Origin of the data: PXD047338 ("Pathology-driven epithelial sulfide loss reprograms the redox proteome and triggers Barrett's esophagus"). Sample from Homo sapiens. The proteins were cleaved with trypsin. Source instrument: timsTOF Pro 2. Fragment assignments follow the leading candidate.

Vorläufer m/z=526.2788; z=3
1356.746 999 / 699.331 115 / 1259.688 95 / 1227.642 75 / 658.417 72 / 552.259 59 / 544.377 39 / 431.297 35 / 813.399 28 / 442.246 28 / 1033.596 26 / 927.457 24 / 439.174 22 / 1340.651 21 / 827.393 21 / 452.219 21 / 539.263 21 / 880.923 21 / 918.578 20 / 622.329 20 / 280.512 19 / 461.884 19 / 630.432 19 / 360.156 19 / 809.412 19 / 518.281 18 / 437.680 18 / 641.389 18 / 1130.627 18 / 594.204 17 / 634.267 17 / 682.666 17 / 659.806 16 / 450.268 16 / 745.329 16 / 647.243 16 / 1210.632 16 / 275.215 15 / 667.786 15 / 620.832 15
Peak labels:
431.297,y4
544.377,y5
552.259,int(PPEDI)
641.389,y6-NH3
658.417,y6
699.331,int(PPEDIF)
918.578,y8
1033.596,y9
1259.688,y11
1356.746,y12
Best candidate: GYPPEDIFNLVGKK
How sure: very strong
Not ruled out: -
Precursor mass error: -9.6 ppm; Cleavages seen: 7 of 13